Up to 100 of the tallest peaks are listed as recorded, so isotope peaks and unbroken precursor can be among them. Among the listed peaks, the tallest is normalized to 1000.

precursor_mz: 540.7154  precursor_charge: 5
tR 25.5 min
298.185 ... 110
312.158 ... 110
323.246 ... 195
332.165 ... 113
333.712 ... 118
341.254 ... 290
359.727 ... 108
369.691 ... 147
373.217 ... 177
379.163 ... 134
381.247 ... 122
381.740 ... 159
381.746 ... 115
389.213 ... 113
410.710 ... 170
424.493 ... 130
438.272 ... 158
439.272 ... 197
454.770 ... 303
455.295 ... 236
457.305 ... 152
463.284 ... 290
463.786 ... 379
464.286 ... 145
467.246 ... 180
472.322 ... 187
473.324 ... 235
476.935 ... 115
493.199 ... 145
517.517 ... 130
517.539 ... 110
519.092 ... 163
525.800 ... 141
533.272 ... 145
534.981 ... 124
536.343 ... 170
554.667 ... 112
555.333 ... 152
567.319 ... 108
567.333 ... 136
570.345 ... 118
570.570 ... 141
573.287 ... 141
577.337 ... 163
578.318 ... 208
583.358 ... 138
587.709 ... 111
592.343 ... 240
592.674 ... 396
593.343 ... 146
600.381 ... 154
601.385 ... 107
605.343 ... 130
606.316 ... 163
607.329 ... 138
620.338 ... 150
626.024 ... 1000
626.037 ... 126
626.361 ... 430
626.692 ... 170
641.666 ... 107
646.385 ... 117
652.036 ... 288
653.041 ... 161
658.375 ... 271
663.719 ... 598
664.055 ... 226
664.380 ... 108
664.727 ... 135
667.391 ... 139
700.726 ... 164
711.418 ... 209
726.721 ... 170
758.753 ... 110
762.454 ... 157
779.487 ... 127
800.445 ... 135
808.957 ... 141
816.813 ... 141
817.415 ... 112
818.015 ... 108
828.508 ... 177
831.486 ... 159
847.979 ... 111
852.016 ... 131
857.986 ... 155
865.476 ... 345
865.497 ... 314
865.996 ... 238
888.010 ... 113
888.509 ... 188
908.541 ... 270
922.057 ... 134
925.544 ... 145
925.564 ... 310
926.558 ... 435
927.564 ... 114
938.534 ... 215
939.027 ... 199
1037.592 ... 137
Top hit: KVLNQQLTNHIRDTLPGLRNKLQ (0.90)
Modified residues: none
Calculated mass: 2698.5355 Da
Explained intensity: 35%
Backbone bonds with an ion: 10 of 22
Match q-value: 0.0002
Protein's organism: Mus musculus
Precursor neutral mass: 2698.541 Da
Order not fixed by the main ion series: K1-L3, N9-H10, I11-D13, T14-L15, G17-Q23
Ion assignments: 323.246 (b3-H2O), 341.254 (b3), 438.272 (b4-NH3), 454.770 (b8-NH3++), 455.295 (b4), 463.284 (b8++), 570.345 (y10++), 583.358 (b5), 592.343 (b15+++), 592.674 (b15+++ iso1), 626.024 (y16+++), 626.361 (y16+++ iso1), 626.692 (y16+++ iso2), 663.719 (y17+++), 664.055 (y17+++ iso1), 711.418 (b6), 762.454 (y13++), 828.508 (y7), 888.010 (y15++), 888.509 (y15++ iso1), 908.541 (y8-NH3), 925.544 (b8), 925.564 (y8), 938.534 (y16++)

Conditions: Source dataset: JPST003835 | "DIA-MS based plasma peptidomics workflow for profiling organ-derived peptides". organism=Mus musculus. Sample conditions: material: cerebellum; extract: endogenous peptide extract. The experiment did not involve protease digestion of the sample. Measurements were performed with timsTOF HT as the instrument.